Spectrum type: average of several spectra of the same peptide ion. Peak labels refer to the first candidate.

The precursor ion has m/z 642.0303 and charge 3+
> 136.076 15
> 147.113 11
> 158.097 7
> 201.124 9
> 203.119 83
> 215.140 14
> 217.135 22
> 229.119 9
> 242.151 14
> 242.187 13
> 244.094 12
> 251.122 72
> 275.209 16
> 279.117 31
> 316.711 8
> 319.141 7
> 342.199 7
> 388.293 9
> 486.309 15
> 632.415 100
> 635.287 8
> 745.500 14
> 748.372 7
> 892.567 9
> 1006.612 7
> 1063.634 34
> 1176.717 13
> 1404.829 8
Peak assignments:
147.11 → y1 +K
275.21 → y2 +K
388.29 → y3 +L
632.42 → y5 +PF
316.71 → y5^2
745.50 → y6 +I
892.57 → y7 +F
1006.61 → y8 +N
1063.63 → y9 +G
1176.72 → y10 +L
1404.83 → y12 +DL
279.12 → b2 +FM
635.29 → b5 +LQD
748.37 → b6 +L
251.12 → a2
201.12 → internal-DL-28
229.12 → internal-DL
242.15 → internal-LQ
242.19 → internal-LK
244.09 → internal-QD
319.14 → internal-GNF
342.20 → internal-DLL
486.31 → internal-PFLK
Best hit: FMLQDLLGNFIPFLKK
Certainty: 99%
Modifications: none
Intensity explained: 76%
Protein match: Pyruvate/proton symporter BtsT (btsT, P39396)
Protein positions: 514-529
Order taken from the database: F1-M2, L3-Q4, P12-F13

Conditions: Taxon: Escherichia coli. Fragmentation method: HCD.